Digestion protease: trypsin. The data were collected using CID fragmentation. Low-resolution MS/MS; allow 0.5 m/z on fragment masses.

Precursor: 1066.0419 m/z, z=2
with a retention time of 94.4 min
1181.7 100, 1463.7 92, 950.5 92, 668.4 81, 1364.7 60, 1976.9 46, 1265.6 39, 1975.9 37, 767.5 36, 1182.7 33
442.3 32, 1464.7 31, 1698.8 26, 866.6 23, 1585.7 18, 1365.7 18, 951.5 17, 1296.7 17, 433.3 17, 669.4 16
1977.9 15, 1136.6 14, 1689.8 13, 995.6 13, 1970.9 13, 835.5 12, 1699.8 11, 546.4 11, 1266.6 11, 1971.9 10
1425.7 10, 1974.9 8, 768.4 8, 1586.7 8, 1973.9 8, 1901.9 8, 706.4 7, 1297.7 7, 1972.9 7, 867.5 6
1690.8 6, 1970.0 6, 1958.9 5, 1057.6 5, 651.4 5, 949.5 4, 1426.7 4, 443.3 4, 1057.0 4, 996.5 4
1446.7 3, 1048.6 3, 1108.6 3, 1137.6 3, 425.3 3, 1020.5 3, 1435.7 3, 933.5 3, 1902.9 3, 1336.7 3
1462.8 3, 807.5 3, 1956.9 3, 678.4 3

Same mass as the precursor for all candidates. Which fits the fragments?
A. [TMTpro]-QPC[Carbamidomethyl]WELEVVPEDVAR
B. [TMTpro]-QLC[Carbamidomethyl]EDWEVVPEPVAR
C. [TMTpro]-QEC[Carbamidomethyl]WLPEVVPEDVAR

[TMTpro]-QLC[Carbamidomethyl]EDWEVVPEPVAR, candidate B.

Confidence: very high
Fragment matches: 425.3 y4-NH3+, 433.3 b1+, 442.3 y4+, 443.3 y4+ M+1, 546.4 b2+, 651.4 y6-NH3+, 668.4 y6+, 669.4 y6+ M+1, 678.4 a3+, 706.4 b3+, 767.5 y7+, 768.4 y7+ M+1, 807.5 a4+, 835.5 b4+, 866.6 y8+, 867.5 y8+ M+1, 933.5 b5-NH3+, 950.5 b5+, 951.5 b5+ M+1, 995.6 y9+, 996.5 y9+ M+1, 1057.0 p-H2O++, 1108.6 a6+, 1136.6 b6+, 1137.6 b6+ M+1, 1181.7 y10+, 1182.7 y10+ M+1, 1265.6 b7+, 1266.6 b7+ M+1, 1296.7 y11+, 1297.7 y11+ M+1, 1336.7 a8+, 1364.7 b8+, 1365.7 b8+ M+1, 1425.7 y12+, 1426.7 y12+ M+1, 1435.7 a9+, 1446.7 b9-NH3+, 1463.7 b9+, 1464.7 b9+ M+1, 1585.7 y13+, 1586.7 y13+ M+1, 1689.8 b11+, 1690.8 b11+ M+1, 1698.8 y14+, 1699.8 y14+ M+1, 1956.9 b14+